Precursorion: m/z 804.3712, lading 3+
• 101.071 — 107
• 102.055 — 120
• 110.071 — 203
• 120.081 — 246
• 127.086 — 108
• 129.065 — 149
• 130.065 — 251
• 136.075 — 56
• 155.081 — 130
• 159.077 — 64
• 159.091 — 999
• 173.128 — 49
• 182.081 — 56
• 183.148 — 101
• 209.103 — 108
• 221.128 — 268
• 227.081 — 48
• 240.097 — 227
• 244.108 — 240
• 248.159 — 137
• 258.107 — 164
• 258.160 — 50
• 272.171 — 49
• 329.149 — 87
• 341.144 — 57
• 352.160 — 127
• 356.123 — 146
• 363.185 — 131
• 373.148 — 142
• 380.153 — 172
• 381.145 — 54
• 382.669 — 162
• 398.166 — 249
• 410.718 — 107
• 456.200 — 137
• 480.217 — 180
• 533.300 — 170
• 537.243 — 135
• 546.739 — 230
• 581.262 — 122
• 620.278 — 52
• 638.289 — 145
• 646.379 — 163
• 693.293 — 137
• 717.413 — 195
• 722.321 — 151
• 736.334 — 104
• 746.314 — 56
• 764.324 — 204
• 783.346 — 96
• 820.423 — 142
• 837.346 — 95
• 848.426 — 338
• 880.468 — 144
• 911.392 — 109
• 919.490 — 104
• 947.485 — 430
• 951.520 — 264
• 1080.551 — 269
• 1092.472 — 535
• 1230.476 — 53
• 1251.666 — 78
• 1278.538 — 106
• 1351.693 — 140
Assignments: y1 +Y = 182.081 | y2 +F = 329.149 | y4 +HA = 537.243 | y6 +GQ = 722.321 | y7 +N(+0.98) = 837.346 | y10 +PGT = 1092.472 | y10++ = 546.739 | y12 +GE = 1278.538 | b3 +VDH = 352.160 | b4 +Q = 480.217 | b5 +T = 581.262 | b6 +G = 638.289 | b8 +PI = 848.426 | b9 +V = 947.485 | b6-H2O = 620.278 | a8 = 820.423 | a9 = 919.490 | internal GP-CO = 127.086 | internal GP = 155.081 | internal TG = 159.077 | internal HA = 209.103 | internal WG = 244.108 | internal GEPG = 341.144 | internal WGE = 373.148 | immonium Q = 101.071 | immonium E = 102.055 | immonium H = 110.071 | immonium F = 120.081 | immonium Y = 136.075 | immonium W = 159.091
Suggested sequence: VDHQTGPIVWGEPGTN(+0.98)GQHAFY, 99%
Mods: deamidation on N16; Formula: C109H151N29O34; Mass error: -2.5 ppm; Matched intensity: 54%; Residues the ladder does not order: V1-H3, P7-I8, G11-E12, P13-T15, G17-Q18, H19-A20

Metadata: The sample comes from Homo sapiens. Sample conditions: run type: fraction series; strain: MHCC97H; material: cells; health: hepatocellular carcinoma; method: Q Exactive, data-dependent LC-MS/MS. The fragmentation method was HCD.